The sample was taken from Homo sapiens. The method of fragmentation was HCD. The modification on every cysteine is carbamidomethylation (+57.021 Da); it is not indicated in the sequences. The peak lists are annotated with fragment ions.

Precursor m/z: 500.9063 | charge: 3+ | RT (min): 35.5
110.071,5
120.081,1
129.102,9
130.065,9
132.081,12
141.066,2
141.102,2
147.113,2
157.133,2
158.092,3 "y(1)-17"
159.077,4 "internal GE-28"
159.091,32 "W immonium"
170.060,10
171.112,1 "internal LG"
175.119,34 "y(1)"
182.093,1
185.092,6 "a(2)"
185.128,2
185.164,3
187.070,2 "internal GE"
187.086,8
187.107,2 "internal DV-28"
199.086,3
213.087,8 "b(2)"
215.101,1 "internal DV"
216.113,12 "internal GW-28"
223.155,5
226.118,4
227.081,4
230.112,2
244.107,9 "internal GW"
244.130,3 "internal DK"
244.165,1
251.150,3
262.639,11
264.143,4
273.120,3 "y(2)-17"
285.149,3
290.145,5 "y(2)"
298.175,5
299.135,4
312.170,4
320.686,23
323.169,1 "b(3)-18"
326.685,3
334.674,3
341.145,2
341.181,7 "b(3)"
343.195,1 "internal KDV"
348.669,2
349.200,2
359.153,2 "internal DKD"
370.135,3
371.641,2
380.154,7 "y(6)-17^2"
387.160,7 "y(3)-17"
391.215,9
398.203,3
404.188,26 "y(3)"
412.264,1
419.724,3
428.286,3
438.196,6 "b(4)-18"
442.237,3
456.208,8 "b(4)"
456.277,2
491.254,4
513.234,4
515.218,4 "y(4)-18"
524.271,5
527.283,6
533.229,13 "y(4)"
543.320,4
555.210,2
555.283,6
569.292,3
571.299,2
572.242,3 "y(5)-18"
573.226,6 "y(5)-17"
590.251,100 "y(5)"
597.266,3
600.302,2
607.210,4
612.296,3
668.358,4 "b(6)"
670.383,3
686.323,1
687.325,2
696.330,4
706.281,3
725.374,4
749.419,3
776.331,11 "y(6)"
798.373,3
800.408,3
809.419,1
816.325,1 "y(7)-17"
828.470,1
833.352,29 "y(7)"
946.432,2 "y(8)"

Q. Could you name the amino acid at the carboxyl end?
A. R = arginine.

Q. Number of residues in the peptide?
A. 13 residues.

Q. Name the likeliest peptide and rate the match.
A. PDKDVLGWGENDR, very strong

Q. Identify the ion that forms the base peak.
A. m/z 590.251, ion y(5), the last 5 residues (GENDR), charge 1+.